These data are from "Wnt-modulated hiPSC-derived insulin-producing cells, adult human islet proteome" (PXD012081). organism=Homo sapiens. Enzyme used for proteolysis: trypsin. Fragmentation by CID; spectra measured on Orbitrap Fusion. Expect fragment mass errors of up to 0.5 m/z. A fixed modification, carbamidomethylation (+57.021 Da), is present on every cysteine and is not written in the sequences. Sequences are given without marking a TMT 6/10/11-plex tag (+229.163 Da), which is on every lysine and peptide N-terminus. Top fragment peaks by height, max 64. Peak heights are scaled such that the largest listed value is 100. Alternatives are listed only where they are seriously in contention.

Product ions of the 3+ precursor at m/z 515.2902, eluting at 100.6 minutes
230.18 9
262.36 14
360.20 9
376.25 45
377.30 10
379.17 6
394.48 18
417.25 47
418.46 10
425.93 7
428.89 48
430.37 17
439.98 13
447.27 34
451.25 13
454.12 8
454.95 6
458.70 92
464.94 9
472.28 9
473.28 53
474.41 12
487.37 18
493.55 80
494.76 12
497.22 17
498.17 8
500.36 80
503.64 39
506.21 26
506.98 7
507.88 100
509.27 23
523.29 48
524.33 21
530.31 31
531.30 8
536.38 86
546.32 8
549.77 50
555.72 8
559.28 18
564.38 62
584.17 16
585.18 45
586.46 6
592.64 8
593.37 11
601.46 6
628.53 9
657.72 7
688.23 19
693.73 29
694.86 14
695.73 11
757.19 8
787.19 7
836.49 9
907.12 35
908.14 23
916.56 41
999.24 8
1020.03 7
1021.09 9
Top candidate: AGCLGVNLIGANR (confidence 98%)
Molecular formula: C62[13C]4H115N20[15N]O19S
Calculated mass: 1542.8503 Da
Precursor error: -1.0 ppm
Explained intensity: 24%
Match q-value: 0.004
Peaks accounted for:
| m/z | ion |
|---|---|
| 360.20 | y3 |
| 379.17 | y7++ |
| 394.48 | b6++ |
| 417.25 | y4 |
| 428.89 | y8++ |
| 451.25 | b7++ |
| 507.88 | b8++ |
| 530.31 | y5 |
| 531.30 | y5 13C |
| 564.38 | b9++ |
| 628.53 | b11++ |
| 688.23 | b5 |
| 787.19 | b6 |